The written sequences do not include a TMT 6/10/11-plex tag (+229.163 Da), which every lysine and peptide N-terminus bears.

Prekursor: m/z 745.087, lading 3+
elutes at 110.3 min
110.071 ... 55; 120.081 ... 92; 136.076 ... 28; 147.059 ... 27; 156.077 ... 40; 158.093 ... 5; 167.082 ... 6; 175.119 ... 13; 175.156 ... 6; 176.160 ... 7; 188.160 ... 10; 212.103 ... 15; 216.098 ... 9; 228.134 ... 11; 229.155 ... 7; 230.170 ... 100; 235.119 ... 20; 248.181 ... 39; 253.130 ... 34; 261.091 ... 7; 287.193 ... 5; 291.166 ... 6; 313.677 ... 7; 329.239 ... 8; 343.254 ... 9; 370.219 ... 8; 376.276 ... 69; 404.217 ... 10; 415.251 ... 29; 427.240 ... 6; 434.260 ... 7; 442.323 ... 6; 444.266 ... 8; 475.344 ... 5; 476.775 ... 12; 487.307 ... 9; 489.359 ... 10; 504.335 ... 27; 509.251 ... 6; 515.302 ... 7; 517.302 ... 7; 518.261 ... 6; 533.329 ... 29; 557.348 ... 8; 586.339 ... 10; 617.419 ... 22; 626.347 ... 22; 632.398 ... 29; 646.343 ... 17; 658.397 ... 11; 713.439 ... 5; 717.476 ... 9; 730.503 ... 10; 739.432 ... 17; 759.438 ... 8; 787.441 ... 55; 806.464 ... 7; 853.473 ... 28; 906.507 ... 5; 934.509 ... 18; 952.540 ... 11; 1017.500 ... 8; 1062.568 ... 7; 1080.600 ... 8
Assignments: 230.17 (intact tag) | 376.28 (y1) | 415.25 (b2) | 136.08 (immonium Y) | 853.47 (b6) | 504.34 (y2) | 617.42 (y3) | 626.35 (b4) | 739.43 (b5) | 952.54 (b7) | 730.50 (y4) | 487.31 (y2-NH3) | 1080.60 (b8) | 287.19 (b1)
Suggested sequence: GQPNLNVQMEYLLQK - 0.99
Molecular formula: C94[13C]8H167N23[15N]2O28S
Monoisotopic mass: 2232.2342 Da
Backbone bonds with an ion: 11 of 14
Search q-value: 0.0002
Protein match: Thyroid transcription factor 1-associated protein 26 (CCDC59, Q9P031)
Position in protein: 222-236
Organism: Homo sapiens

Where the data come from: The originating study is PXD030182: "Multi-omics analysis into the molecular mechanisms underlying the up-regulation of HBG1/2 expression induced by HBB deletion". Origin (species): Homo sapiens. Recorded for this sample: strain: HUDEP2; material: cells; mixed conditions: wild type and HBB knockout. The peptides result from digestion with trypsin. Spectra were acquired by HCD fragmentation; the instrument was LTQ Orbitrap.